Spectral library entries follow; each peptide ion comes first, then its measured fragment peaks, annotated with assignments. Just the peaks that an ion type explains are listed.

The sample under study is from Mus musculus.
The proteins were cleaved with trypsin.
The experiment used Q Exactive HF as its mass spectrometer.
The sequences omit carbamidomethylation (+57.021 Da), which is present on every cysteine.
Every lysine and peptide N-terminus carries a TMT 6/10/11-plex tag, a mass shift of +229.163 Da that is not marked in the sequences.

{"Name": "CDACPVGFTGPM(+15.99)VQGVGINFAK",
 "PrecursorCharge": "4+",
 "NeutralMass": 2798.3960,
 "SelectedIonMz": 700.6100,
 "peakList": [[736.297, 999, "b4"], [376.276, 943, "y1"], [447.313, 748, "y2"], [230.170, 679, "whole tag"], [120.081, 615, "imm F"], [505.229, 442, "b2"], [576.266, 437, "b3"], [169.134, 348, "internal PV-CO"], [708.303, 329, "a4"], [708.424, 314, "y4"], [594.382, 310, "y3"], [989.440, 263, "b7"], [878.532, 224, "y6"], [932.419, 194, "b6"], [245.095, 182, "internal PM(+15.99)"], [133.043, 160, "imm C(cam)"], [1034.622, 138, "y8"], [904.421, 93, "a6"], [254.150, 92, "internal PVG"], [691.396, 79, "y4-NH3"], [285.156, 64, "internal VQG"], [1136.502, 63, "b8"], [302.117, 62, "internal GPM(+15.99)"], [228.135, 60, "internal VQ"], [1294.573, 58, "b10"], [101.072, 56, "imm Q"], [390.201, 52, "b1"], [197.129, 51, "internal PV"]]}
Confidence in the match: confident

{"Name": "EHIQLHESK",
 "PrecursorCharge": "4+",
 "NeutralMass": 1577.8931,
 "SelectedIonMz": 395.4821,
 "peakList": [[110.072, 999, "imm H"], [496.273, 412, "b2"], [359.213, 349, "b1"], [230.171, 325, "whole tag"], [463.309, 297, "y2"], [376.276, 253, "y1"], [592.351, 175, "y3"], [609.358, 165, "b3"], [369.211, 137, "b4^2"], [102.056, 120, "imm E"], [468.278, 114, "a2"], [331.218, 111, "a1"], [737.416, 106, "b4"], [101.072, 69, "imm Q"], [248.640, 60, "b2^2"], [574.341, 59, "y3-H2O"], [365.209, 53, "y4^2"], [223.156, 53, "internal HI-CO"], [251.150, 47, "internal HI"], [267.110, 44, "internal HE"], [242.150, 36, "internal IQ"], [850.498, 36, "b5"], [729.411, 31, "y4"], [581.363, 29, "a3"], [445.298, 23, "y2-H2O"], [822.504, 22, "a5"], [305.182, 22, "b3^2"], [214.156, 21, "internal IQ-CO"], [239.115, 21, "internal HE-CO"], [249.099, 20, "internal HE-H2O"], [591.350, 16, "b3-H2O"], [379.210, 15, "internal HIQ"], [232.158, 14, "y2^2"]]}
Confidence in the match: confident

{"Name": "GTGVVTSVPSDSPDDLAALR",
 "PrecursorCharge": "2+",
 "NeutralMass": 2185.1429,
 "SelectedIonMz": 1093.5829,
 "peakList": [[543.363, 999, "y5"], [544.330, 798, "b4"], [957.502, 695, "y9"], [230.171, 657, "whole tag"], [516.335, 643, "a4"], [445.261, 575, "b3"], [175.119, 569, "y1"], [658.390, 536, "y6"], [643.399, 525, "b5"], [831.479, 503, "b7"], [813.469, 382, "b7-H2O"], [744.447, 371, "b6"], [1257.617, 290, "y12 M+1"], [1256.614, 278, "y12"], [930.548, 234, "b8"], [287.192, 198, "b1"], [912.538, 192, "b8-H2O"], [328.114, 191, "internal PDD"], [388.240, 185, "b2"], [360.245, 162, "a2"], [902.553, 144, "a8"], [615.403, 144, "a5"], [803.485, 137, "a7"], [271.177, 113, "y2-NH3"], [387.151, 107, "internal PSDS"], [158.093, 105, "y1-NH3"], [870.469, 100, "y8"], [430.277, 92, "y4"], [726.437, 89, "b6-H2O"], [256.166, 86, "internal GVV"], [288.204, 80, "y2"], [342.214, 77, "y3-NH3"], [1544.764, 77, "y15 M+1"], [1229.660, 76, "b11"], [359.241, 75, "y3"], [259.197, 72, "a1"], [417.266, 71, "a3"], [300.120, 68, "internal PSD"], [185.129, 66, "internal LA"], [1543.763, 62, "y15"], [415.146, 62, "internal DSPD"], [157.134, 58, "internal LA-CO"], [300.155, 53, "internal DLA"], [185.092, 51, "internal PS"], [939.492, 51, "y9-H2O"], [112.088, 49, "imm R-NH3"], [716.457, 49, "a6"], [371.193, 48, "internal SVPS"]]}
Confidence in the match: confident